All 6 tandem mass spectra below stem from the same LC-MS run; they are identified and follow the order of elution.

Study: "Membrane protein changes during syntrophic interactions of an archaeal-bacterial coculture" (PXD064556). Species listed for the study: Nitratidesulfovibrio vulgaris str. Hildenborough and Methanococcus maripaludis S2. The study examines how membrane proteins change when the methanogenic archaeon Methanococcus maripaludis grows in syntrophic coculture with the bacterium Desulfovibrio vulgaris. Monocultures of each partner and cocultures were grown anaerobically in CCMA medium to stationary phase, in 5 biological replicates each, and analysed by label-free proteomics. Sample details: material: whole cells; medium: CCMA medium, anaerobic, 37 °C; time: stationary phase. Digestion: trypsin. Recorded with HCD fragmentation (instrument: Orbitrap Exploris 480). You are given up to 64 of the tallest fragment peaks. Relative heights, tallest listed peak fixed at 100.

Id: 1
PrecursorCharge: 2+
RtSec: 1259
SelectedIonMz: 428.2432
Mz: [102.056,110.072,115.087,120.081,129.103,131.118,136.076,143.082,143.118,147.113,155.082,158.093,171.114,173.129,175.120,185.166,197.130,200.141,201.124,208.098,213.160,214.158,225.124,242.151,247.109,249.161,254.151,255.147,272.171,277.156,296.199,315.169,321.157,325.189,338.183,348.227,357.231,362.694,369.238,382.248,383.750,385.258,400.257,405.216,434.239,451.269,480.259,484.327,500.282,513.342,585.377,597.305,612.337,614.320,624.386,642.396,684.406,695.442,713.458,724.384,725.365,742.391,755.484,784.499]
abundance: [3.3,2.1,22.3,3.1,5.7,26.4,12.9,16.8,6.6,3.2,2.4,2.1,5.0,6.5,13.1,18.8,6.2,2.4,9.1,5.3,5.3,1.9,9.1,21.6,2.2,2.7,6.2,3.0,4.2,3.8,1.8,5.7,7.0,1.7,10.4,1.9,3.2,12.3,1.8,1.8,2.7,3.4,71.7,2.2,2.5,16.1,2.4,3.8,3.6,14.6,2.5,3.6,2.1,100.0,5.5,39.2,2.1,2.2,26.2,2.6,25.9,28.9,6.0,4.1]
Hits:
1) LGAYIYR | 0.99
Annotation:
- y1+, 175.12
- y2+, 338.18
- y3+, 451.27
- y6+, 742.39
- b2+, 171.11
- b3+, 242.15
- b4+, 405.22
- y1-NH3+, 158.09
- y2-NH3+, 321.16
- y3-NH3+, 434.24
- y4-NH3+, 597.31
- y6-NH3+, 725.37
- a2+, 143.12
- a3+, 214.16
- int. YI-CO, 249.16
- int. YI, 277.16
- imm. Y, 136.08
Likely interfering peptide: AAVTIPGVK, 2+, precursor 428.27. Ions: b2+ 143.08, y1+ 147.11, y4+ 400.26, y5+ 513.34, y7+ 713.46, y8+ 784.50

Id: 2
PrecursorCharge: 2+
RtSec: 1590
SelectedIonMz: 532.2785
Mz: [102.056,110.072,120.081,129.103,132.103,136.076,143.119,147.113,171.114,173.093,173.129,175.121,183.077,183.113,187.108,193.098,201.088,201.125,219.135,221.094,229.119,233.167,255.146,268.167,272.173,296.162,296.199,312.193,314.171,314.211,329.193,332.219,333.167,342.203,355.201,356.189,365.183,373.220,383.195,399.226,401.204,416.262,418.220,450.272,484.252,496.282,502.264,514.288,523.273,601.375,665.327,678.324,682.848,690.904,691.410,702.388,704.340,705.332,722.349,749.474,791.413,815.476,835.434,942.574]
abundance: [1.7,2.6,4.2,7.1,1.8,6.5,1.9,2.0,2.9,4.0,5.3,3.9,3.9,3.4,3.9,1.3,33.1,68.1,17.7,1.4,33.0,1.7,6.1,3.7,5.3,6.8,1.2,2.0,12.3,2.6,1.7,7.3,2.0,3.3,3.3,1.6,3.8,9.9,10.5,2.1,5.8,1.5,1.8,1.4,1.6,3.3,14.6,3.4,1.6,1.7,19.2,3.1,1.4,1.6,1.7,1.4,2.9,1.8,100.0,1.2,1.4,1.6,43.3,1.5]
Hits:
1) DLLGYETPR | 0.99
Annotation:
- y1+, 175.12
- y2+, 272.17
- y3+, 373.22
- y4+, 502.26
- y5+, 665.33
- y5++, 333.17
- y6+, 722.35
- y7+, 835.43
- y7++, 418.22
- b2+, 229.12
- b3+, 342.20
- b4+, 399.23
- y2-NH3+, 255.15
- y4-H2O+, 484.25
- y6-H2O+, 704.34
- a2+, 201.13
- a3+, 314.21
- parent-H2O++, 523.27
- int. LG-CO, 143.12
- int. LG, 171.11
- int. GY-CO, 193.10
- int. GY, 221.09
- imm. E, 102.06
- imm. Y, 136.08

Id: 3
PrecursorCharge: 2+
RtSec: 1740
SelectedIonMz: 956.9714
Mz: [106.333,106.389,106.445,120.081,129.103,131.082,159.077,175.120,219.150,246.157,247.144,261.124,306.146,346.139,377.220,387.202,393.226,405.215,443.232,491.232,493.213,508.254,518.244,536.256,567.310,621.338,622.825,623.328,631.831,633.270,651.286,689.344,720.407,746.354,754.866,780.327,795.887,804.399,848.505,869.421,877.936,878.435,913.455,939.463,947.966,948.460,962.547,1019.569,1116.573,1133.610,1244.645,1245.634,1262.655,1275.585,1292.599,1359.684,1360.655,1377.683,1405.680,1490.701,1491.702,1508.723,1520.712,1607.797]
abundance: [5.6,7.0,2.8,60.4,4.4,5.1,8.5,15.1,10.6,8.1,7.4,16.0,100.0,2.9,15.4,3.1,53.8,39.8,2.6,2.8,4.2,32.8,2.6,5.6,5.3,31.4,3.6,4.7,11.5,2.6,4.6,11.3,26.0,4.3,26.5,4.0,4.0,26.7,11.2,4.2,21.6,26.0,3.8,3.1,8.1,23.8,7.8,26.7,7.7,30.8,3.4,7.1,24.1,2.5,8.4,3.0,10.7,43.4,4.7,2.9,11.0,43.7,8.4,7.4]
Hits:
1) SAFVMDENGNKVIDFAR | 0.99
Annotation:
- y1+, 175.12
- y2+, 246.16
- y3+, 393.23
- y4+, 508.25
- y5+, 621.34
- y6+, 720.41
- y7+, 848.51
- y8+, 962.55
- y9+, 1019.57
- y10+, 1133.61
- y10++, 567.31
- y11+, 1262.66
- y11++, 631.83
- y12+, 1377.68
- y12++, 689.34
- y13+, 1508.72
- y13++, 754.87
- y14+, 1607.80
- y14++, 804.40
- y15++, 877.94
- y16++, 913.46
- b2+, 159.08
- b3+, 306.15
- b4+, 405.22
- b5+, 536.26
- b6+, 651.29
- b7+, 780.33
- b12+, 1292.60
- b13+, 1405.68
- b14+, 1520.71
- y4-NH3+, 491.23
- y11-H2O+, 1244.65
- y11-NH3+, 1245.63
- y11-H2O++, 622.83
- y12-NH3+, 1360.66
- y13-H2O+, 1490.70
- y13-NH3+, 1491.70
- y13-NH3++, 746.35
- y14-NH3++, 795.89
- y15-NH3++, 869.42
- b4-H2O+, 387.20
- b5-H2O+, 518.24
- b6-H2O+, 633.27
- b12-NH3+, 1275.59
- a2+, 131.08
- a4+, 377.22
- parent-H2O++, 947.97
- parent-NH3++, 948.46
- int. FV-CO, 219.15
- int. FV, 247.14
- int. FVMD, 493.21
- imm. F, 120.08
- y11-H2O++ isotope, 623.33
- y15++ isotope, 878.44

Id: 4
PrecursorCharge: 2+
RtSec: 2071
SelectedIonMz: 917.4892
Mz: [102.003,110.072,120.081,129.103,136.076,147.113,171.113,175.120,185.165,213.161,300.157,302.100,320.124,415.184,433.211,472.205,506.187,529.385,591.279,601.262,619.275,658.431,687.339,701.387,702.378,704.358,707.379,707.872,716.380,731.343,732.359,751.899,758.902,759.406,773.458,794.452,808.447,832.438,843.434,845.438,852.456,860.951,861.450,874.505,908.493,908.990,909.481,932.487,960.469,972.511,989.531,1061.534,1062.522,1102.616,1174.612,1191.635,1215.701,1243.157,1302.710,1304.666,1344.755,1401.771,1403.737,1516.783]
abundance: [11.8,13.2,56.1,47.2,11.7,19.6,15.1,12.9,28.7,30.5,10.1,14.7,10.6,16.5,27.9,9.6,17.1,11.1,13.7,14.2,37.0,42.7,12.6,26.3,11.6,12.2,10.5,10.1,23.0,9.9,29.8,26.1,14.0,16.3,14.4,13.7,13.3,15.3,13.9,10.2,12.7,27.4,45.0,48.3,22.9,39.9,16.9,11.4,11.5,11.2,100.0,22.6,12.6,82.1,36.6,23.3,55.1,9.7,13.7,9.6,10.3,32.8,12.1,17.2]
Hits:
1) IGFDGELIDTDERLLK | 0.99
Annotation:
- y1+, 147.11
- y4+, 529.39
- y5+, 658.43
- y6+, 773.46
- y7+, 874.51
- y8+, 989.53
- y9+, 1102.62
- y10+, 1215.70
- y11+, 1344.76
- y12+, 1401.77
- y12++, 701.39
- y13+, 1516.78
- y13++, 758.90
- y14++, 832.44
- y15++, 860.95
- b2+, 171.11
- b4+, 433.21
- b6+, 619.28
- b7+, 732.36
- b8+, 845.44
- b9+, 960.47
- b10+, 1061.53
- b13++, 731.34
- y1-H2O+, 129.10
- y8-NH3+, 972.51
- b6-H2O+, 601.26
- a6+, 591.28
- parent-H2O++, 908.49
- parent-NH3++, 908.99
- int. GEL, 300.16
- int. DGE, 302.10
- int. GFD, 320.12
- int. DGEL, 415.18
- imm. F, 120.08
- y13++ isotope, 759.41
- y15++ isotope, 861.45

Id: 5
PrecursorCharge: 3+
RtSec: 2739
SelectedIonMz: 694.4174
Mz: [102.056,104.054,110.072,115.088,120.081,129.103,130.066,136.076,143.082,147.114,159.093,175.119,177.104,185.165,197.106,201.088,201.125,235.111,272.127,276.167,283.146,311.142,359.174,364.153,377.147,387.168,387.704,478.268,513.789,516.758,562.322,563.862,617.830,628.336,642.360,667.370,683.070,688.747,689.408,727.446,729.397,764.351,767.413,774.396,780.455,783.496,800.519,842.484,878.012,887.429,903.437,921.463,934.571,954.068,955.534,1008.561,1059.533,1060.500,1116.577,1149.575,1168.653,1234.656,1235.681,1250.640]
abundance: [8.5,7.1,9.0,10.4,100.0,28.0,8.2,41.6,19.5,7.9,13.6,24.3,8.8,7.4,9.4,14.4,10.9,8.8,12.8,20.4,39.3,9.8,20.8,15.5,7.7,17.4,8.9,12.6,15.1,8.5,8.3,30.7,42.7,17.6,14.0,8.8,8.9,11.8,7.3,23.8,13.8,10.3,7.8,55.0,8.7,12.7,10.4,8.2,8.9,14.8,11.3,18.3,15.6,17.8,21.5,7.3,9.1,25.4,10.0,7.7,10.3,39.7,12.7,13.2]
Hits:
1) GRLSVDVLDAAAIGVSLLRR | 0.90
Annotation:
- y1+, 175.12
- y7+, 800.52
- y11++, 563.86
- y14++, 727.45
- y17++, 878.01
- y18++, 934.57
- b6+, 628.34
- b9+, 955.53
- b9++, 478.27
- b10++, 513.79
- b12+, 1168.65
- b19++, 954.07
- y7-NH3+, 783.50
- b2-NH3+, 197.11
- b10-H2O+, 1008.56
- parent-NH3+++, 688.75
Likely interfering peptide: FYFNDFTDLFPDMKQR, 3+, precursor 695.33. Ions: b2+ 311.14, y4+ 562.32, y6+ 774.40, y9+ 1149.58, y10+ 1250.64

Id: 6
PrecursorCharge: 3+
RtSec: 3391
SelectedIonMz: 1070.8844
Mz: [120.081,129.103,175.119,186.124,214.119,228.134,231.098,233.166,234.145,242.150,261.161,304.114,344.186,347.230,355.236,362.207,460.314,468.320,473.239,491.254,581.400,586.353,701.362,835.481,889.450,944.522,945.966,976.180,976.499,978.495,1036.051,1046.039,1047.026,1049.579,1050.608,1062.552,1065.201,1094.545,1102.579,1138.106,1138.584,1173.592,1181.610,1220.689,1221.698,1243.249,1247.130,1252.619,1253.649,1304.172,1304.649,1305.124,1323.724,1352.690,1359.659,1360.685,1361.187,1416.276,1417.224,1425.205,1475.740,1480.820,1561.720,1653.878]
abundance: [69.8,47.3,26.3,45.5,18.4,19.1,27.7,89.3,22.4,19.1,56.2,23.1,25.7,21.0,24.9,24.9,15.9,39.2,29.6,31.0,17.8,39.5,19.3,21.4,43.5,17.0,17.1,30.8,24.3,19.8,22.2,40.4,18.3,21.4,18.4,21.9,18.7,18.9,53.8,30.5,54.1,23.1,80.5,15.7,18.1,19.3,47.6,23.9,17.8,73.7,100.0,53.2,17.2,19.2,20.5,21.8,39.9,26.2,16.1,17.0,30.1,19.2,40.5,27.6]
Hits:
1) FLTELNMSAITVSSIDHVEYELEEILSK | 0.99
Annotation:
- y2+, 234.15
- y3+, 347.23
- y4+, 460.31
- y10+, 1252.62
- y16++, 945.97
- y18++, 1046.04
- y19++, 1102.58
- y20++, 1138.11
- y21++, 1181.61
- y23++, 1304.17
- y24++, 1360.69
- y25++, 1425.21
- y26++, 1475.74
- b2+, 261.16
- b3+, 362.21
- b4+, 491.25
- b22++, 1247.13
- y1-H2O+, 129.10
- b4-H2O+, 473.24
- b6-NH3+, 701.36
- a2+, 233.17
- parent-NH3+++, 1065.20
- int. LN, 228.13
- int. TE, 231.10
- imm. F, 120.08
- y24++ isotope, 1361.19
Likely interfering peptide: AAVILISDGEANVGMDPVTAAK, 2+, precursor 1071.56. Ions: b3+ 242.15, b4+ 355.24, b5+ 468.32, b6+ 581.40, y9+ 889.45, y12+ 1173.59, y14+ 1359.66, y16+ 1561.72